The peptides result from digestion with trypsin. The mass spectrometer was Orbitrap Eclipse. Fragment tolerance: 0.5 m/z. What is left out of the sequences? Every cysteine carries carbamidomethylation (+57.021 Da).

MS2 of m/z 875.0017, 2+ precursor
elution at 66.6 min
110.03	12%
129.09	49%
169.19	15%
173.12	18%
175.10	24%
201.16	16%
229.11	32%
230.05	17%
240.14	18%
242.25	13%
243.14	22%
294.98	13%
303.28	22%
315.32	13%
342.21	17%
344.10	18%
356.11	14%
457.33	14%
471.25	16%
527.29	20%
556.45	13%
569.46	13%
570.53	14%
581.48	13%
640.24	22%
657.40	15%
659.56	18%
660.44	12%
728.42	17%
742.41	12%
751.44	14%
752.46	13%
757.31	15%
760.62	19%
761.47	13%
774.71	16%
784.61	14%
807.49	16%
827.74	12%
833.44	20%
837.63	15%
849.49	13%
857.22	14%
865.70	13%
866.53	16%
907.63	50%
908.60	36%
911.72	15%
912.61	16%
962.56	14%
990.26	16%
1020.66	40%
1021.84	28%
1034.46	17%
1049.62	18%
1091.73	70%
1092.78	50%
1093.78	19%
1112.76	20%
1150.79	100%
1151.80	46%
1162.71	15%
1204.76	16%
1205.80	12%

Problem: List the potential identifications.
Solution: VELEKPFVLLYDKR, very strong

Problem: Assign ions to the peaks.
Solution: 175.10 is y1, 201.16 is a2, 229.11 is b2, 303.28 is y2, 342.21 is b3, 471.25 is b4, 527.29 is y8²⁺, 807.49 is y6, 1150.79 is y9, 1151.80 is y9 13C